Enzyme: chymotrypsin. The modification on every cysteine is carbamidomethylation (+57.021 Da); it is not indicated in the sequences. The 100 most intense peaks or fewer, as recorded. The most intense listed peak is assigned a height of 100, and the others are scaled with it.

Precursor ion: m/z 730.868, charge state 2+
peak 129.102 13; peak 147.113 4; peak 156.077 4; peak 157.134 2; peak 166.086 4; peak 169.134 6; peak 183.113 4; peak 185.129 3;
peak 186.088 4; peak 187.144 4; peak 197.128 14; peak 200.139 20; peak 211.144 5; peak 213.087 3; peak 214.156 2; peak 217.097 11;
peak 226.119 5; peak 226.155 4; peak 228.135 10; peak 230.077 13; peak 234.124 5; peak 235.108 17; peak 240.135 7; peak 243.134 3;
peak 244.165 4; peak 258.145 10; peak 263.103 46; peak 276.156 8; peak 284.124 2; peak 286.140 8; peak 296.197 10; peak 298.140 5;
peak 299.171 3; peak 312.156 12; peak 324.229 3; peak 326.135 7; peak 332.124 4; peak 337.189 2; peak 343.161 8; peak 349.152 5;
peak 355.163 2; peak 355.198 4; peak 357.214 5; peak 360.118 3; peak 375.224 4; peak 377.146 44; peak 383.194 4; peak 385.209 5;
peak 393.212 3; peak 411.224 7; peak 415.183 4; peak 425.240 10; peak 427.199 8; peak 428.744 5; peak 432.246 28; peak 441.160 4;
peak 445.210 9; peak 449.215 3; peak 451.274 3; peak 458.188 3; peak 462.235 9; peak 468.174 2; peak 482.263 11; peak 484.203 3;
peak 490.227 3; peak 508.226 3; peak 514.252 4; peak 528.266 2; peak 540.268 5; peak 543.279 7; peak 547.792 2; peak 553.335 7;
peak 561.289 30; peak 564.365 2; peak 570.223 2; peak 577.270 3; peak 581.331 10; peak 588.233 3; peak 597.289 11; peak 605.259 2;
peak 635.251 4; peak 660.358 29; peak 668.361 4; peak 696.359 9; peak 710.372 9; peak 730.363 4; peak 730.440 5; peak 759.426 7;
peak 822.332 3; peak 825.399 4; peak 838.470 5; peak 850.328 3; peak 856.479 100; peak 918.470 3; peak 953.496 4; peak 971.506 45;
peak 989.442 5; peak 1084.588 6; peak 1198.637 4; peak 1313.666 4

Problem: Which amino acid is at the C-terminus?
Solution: Lysine [K].

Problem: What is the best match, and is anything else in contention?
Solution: FDNIDPVVEGVEK (confidence 99%)

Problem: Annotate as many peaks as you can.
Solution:
147.113 → y1
276.156 → y2
375.224 → y3
432.246 → y4
561.289 → y5
660.358 → y6
759.426 → y7
856.479 → y8
428.744 → y8++
971.506 → y9
1084.588 → y10
1198.637 → y11
1313.666 → y12
263.103 → b2
377.146 → b3
490.227 → b4
605.259 → b5
129.102 → y1-H2O
258.145 → y2-H2O
357.214 → y3-H2O
543.279 → y5-H2O
838.470 → y8-H2O
953.496 → y9-H2O
360.118 → b3-NH3
588.233 → b5-NH3
235.108 → a2
349.152 → a3
462.235 → a4
169.134 → PV-CO internal
197.128 → PV internal
200.139 → NI-CO internal
213.087 → DP internal
228.135 → NI internal
230.077 → DN internal
286.140 → VEG internal
296.197 → PVV internal
312.156 → DPV internal
343.161 → DNI internal
385.209 → VVEG internal
411.224 → DPVV internal
415.183 → EGVE internal
425.240 → IDPV internal
458.188 → DNID internal
482.263 → PVVEG internal
581.331 → PVVEGV internal

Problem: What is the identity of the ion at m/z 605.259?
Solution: The identity of the m/z 605.259 peak is b5: the first 5 residues (FDNID), charge 1+.

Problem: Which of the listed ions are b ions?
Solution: b2, b3, b4 and b5.

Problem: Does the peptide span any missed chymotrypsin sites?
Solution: The enzyme failed to cut after F1, giving a count of 1.

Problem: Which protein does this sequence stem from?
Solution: F-ATPase gamma subunit (CELE_Y69A2AR.18, Q95XJ0), residues 77 to 89.